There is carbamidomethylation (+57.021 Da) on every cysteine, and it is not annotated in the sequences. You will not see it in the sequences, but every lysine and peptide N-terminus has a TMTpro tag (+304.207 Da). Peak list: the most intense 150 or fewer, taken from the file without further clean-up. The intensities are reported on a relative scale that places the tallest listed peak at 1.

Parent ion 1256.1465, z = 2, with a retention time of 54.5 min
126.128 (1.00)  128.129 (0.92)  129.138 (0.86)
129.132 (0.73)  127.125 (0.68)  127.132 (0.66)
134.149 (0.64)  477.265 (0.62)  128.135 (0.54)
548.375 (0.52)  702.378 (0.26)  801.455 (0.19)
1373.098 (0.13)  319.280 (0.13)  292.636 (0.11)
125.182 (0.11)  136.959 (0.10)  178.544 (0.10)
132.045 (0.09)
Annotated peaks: 126.128 reporter ion, 127.125 reporter ion, 127.132 reporter ion, 128.129 reporter ion, 128.135 reporter ion, 129.132 reporter ion, 129.138 reporter ion, 134.149 reporter ion, 477.265 b2, 548.375 y2, 702.378 b4, 801.455 b5
Call: GDPQVYEELFSYACPK
Certainty: high
Molecular formula: C102[13C]14H173N21[15N]4O34S
Calculated mass: 2510.2649 Da
Matched intensity: 91%
Cleavages seen: 4 of 15
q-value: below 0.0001
Organism: Mus musculus

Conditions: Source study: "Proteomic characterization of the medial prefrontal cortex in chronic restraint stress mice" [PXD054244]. Species: Mus musculus. Sample conditions: material: medial prefrontal cortex. Digestion was done with trypsin. MS instrument: Orbitrap Fusion Lumos.